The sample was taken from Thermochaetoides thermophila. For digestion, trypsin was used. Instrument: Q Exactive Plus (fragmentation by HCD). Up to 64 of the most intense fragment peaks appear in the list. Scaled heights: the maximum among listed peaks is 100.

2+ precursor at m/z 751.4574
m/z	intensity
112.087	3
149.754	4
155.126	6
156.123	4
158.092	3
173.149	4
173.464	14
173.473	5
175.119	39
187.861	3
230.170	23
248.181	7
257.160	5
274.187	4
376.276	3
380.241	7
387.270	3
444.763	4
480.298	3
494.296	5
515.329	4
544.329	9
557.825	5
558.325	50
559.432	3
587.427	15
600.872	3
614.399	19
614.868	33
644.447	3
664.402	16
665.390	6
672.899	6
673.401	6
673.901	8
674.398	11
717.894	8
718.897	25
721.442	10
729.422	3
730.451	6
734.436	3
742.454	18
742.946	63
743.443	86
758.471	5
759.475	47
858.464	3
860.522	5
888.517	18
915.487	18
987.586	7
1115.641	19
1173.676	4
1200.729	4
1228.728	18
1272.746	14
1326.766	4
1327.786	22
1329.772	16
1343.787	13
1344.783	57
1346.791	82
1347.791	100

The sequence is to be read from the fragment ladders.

The 2+ precursor at m/z 751.4574 corresponds to a neutral mass of 1500.900 Da.

y series read C-terminus first; origin at water plus a proton (19.018):
y1 175.119: +156.101 = R
y2 274.187: +99.068 = V
y3 387.270: +113.083 = L/I
y4 515.329: +128.059 = Q
y5 614.399: +99.070 = V
y6 743.443: +129.044 = E
y7 858.464: +115.021 = D
y8 915.487: +57.023 = G
The gap from the last y ion to the whole peptide (MH+) is 586.42, which corresponds to K(+229.16) with the terminal +229.16

In the b series, reading runs from the N-terminus and begins at a proton (1.007):
b1 587.427: +586.420 = K(+229.16) with the terminal +229.16
b2 644.447: +57.020 = G
b3 759.475: +115.028 = D
b4 888.517: +129.042 = E
b5 987.586: +99.069 = V
b6 1115.641: +128.055 = Q
b7 1228.728: +113.087 = L/I
b8 1327.786: +99.058 = V
Spacing between the final b ion and MH+ minus water: 156.11 = R

Peptide match (+229.16)-K(+229.16)GDEVQIVR; calc. mass 1500.903 Da. The mass differences alone cannot distinguish L from I.

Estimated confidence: very strong
Assigned peaks: 112.087: imm R-NH3, 158.092: y1-NH3, 175.119: y1, 230.170: tag ion, 257.160: y2-NH3, 274.187: y2, 387.270: y3, 444.763: b4++, 494.296: b5++, 515.329: y4, 558.325: b6++, 559.432: a1, 587.427: b1, 614.399: y5, 614.868: b7++, 644.447: b2, 664.402: b8++, 742.454: parent-H2O++, 742.946: parent-NH3++, 743.443: y6, 759.475: b3, 858.464: y7, 860.522: a4, 888.517: b4, 915.487: y8, 987.586: b5, 1115.641: b6, 1200.729: a7, 1228.728: b7, 1327.786: b8